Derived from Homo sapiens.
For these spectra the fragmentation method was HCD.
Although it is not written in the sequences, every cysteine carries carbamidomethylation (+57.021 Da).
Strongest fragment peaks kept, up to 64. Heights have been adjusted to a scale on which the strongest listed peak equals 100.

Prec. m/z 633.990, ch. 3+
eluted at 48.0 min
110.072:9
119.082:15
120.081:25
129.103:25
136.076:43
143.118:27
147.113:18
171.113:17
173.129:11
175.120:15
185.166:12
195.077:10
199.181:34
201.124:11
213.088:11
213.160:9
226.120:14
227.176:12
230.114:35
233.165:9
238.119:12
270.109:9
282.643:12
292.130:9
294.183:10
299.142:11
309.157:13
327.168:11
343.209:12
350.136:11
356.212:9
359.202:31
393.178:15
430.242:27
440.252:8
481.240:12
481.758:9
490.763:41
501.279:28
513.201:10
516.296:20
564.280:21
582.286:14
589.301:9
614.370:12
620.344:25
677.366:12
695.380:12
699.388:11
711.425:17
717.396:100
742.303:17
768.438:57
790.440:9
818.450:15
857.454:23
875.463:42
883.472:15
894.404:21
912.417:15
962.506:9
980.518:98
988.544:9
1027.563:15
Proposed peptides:
#1 TQYYGEIGIGTPPQTFK, probability 99%
Calculated monoisotopic mass: 1898.9414 Da
Protein: Renin (REN, P00797)
Location: 84-100
Organism: Homo sapiens
Observed mass: 1898.948 Da
Residues whose order the peaks leave open: T1-Q2, Y4-E6, I7-G8, P13-T15
Labelled peaks:
110.072:9 = ?
119.082:15 = ?
120.081:25 = imm(F)
129.103:25 = y1-H2O
136.076:43 = imm(Y)
143.118:27 = ?
147.113:18 = y1
171.113:17 = ?
173.129:11 = ?
175.120:15 = ?
185.166:12 = ?
195.077:10 = ?
199.181:34 = ?
201.124:11 = ?
213.088:11 = b2-NH3
213.160:9 = ?
226.120:14 = ?
227.176:12 = ?
230.114:35 = b2
233.165:9 = ?
238.119:12 = ?
270.109:9 = ?
282.643:12 = ?
292.130:9 = ?
294.183:10 = y2
299.142:11 = ?
309.157:13 = internal PQT-H2O
327.168:11 = internal PQT
343.209:12 = ?
350.136:11 = internal YGE
356.212:9 = ?
359.202:31 = y6^2
393.178:15 = b3
430.242:27 = ?
440.252:8 = ?
481.240:12 = ?
481.758:9 = ?
490.763:41 = ?
501.279:28 = ?
513.201:10 = internal YYGE
516.296:20 = ?
564.280:21 = ?
582.286:14 = ?
589.301:9 = ?
614.370:12 = ?
620.344:25 = y5
677.366:12 = ?
695.380:12 = ?
699.388:11 = y6-H2O
711.425:17 = ?
717.396:100 = y6
742.303:17 = b6
768.438:57 = ?
790.440:9 = ?
818.450:15 = y7
857.454:23 = y8-H2O
875.463:42 = y8
883.472:15 = ?
894.404:21 = b8-H2O
912.417:15 = b8
962.506:9 = ?
980.518:98 = ?
988.544:9 = y9
1027.563:15 = y10-H2O